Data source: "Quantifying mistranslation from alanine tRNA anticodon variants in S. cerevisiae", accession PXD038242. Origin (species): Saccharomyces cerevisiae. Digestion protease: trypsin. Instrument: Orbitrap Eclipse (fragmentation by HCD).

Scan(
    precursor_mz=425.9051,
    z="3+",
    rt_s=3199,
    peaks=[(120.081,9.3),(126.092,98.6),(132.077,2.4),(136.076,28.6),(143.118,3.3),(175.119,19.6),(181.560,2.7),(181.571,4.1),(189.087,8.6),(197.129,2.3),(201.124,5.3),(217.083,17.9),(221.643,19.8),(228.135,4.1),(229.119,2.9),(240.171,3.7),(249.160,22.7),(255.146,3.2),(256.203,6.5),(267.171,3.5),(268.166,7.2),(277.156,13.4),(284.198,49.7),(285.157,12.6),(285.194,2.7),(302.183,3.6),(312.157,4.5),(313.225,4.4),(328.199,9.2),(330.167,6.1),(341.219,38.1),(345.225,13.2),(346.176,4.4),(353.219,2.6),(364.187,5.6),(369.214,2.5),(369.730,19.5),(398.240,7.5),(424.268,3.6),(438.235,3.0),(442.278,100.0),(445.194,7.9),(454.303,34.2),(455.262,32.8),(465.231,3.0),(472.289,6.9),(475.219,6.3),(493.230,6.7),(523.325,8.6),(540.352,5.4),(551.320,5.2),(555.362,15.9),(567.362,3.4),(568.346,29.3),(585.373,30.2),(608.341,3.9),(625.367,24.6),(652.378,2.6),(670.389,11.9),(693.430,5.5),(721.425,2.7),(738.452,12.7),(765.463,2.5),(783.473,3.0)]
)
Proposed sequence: YLSEIDLPK[+42.0106]R - 0.99
Mods: acetylation on K9
Chemical formula: C58H94N14O18
Monoisotopic mass: 1274.6871 Da
Precursor mass error: +5.0 ppm
Matched intensity: 48%
Backbone bonds with an ion: 8 of 9
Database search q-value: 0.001
Taxon: Saccharomyces cerevisiae
Neutral mass: 1274.693 Da
Peak identities:
442.278	y3+
126.092	imm(K(ac)-NH3)
136.076	imm(Y)
249.160	a2+
221.643	y3++
175.119	y1+
555.362	y4+
277.156	b2+
345.225	y2+
670.389	y5+
328.199	y2-NH3+
445.194	int SEID
493.230	b4+
475.219	b4-H2O+
330.167	int LSE
364.187	b3+
312.157	int LSE-H2O
346.176	b3-H2O+
424.268	y3-H2O+
143.118	imm(K(ac))
783.473	y6+
652.378	y5-H2O+
765.463	y6-H2O+